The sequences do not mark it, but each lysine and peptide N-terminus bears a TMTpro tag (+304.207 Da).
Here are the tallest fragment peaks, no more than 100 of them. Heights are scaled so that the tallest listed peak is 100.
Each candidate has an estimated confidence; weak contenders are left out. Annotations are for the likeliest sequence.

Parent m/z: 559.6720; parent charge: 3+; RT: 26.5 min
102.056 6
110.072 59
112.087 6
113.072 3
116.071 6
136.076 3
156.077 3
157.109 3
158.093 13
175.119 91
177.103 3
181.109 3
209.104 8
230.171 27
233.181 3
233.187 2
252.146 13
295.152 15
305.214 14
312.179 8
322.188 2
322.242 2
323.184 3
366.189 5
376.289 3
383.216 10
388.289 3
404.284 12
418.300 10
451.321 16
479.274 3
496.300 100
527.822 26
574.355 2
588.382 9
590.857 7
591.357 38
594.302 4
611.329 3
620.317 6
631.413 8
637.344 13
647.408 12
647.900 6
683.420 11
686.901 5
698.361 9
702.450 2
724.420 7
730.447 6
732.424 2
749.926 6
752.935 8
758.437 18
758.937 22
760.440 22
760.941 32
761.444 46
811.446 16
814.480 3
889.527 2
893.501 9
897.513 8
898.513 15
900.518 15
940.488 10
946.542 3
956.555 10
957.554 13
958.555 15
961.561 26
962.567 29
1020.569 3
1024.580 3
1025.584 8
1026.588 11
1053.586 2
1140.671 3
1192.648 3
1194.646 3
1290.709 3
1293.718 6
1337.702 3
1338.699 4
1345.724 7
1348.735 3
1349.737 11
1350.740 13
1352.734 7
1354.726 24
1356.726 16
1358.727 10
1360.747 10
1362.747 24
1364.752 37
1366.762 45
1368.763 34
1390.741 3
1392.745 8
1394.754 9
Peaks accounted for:
175.119	y1 +R
312.179	y2 +H
383.216	y3 +A
496.300	y4 +I
611.329	y5 +D
698.361	y6 +S
811.446	y7 +L
940.488	y8 +E
591.357	b5++
647.900	b6++ +I
683.420	b7++ +A
157.109	y1-H2O
158.093	y1-NH3
295.152	y2-NH3
366.189	y3-NH3
479.274	y4-NH3
594.302	y5-NH3
322.188	internal IAH
102.056	Imm-E
110.072	Imm-H
112.087	Imm-R-NH3
305.214	intact tag
Leading candidate: KELSDIAHR
Confidence: secure, 99%
Modified residues: only the fixed ones
Precursor error: +4.5 ppm
Matched intensity: 34%
Bond coverage: 8 of 8
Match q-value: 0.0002
Observed mass: 1675.994 Da
Residues whose order the peaks leave open: none

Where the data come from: The sample is from Mus musculus. Tissue fractions run on short SDS gels, in-gel trypsin digestion, 18-plex TMT labeling, pooled, basic pH reverse phase fractionation, nano C18 90 min gradient, Q Exactive HF data-dependent acquisition with HCD. Experimental condition: material: heart tissue; fraction: 40. Peptides were produced with trypsin as the protease. Mass spectrometer Q Exactive HF, fragmentation HCD.